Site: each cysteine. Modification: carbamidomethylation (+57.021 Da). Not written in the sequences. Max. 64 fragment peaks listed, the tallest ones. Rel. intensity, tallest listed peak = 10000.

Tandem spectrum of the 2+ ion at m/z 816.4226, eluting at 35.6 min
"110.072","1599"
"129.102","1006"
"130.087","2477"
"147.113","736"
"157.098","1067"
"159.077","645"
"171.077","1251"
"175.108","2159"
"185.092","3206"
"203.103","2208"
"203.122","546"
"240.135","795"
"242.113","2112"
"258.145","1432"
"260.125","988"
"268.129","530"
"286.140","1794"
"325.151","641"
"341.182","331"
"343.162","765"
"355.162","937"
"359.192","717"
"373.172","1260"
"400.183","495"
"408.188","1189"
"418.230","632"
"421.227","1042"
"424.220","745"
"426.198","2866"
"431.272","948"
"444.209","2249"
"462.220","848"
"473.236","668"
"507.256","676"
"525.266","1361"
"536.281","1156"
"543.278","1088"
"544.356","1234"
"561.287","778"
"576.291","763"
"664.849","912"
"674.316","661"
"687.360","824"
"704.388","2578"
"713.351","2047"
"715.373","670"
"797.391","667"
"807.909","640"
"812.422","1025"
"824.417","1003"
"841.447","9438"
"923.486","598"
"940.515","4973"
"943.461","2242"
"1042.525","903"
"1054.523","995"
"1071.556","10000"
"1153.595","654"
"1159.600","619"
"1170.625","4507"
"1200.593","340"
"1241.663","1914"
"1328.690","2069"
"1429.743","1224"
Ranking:
1. TTTSAVMVHCLRQK | firm, 99%
Formula: C67H118N22O21S2 | Precursor mass error: +1.4 ppm | Bond coverage: 11 of 13 | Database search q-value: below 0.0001 | Protein: Carboxylesterase 1D (Ces1d, Q8VCT4) | Protein's organism: Mus musculus | Neutral mass: 1630.831 Da | Order taken from the database: R12-Q13
Fragment annotation: 147.113 y1 | 431.272 y3 | 544.356 y4 | 704.388 y5 | 841.447 y6 | 940.515 y7 | 1071.556 y8 | 536.281 y8++ | 1170.625 y9 | 1241.663 y10 | 1328.690 y11 | 664.849 y11++ | 1429.743 y12 | 715.373 y12++ | 203.103 b2 | 462.220 b5 | 561.287 b6 | 129.102 y1-H2O | 130.087 y1-NH3 | 258.145 y2-NH3 | 687.360 y5-NH3 | 824.417 y6-NH3 | 923.486 y7-NH3 | 1054.523 y8-NH3 | 1153.595 y9-NH3 | 185.092 b2-H2O | 286.140 b3-H2O | 373.172 b4-H2O | 444.209 b5-H2O | 543.278 b6-H2O | 674.316 b7-H2O | 175.108 a2 | 807.909 prec-NH3++ | 159.077 SA internal | 242.113 TSA-H2O internal | 260.125 TSA internal | 359.192 TSAV internal | 110.072 Imm-H

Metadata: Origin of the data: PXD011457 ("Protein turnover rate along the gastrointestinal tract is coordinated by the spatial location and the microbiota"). The sample material stems from Mus musculus. Sample details: fraction: SAX fraction pH 11. The protein sample was treated with trypsin for digestion. The peptide ions were fragmented by HCD.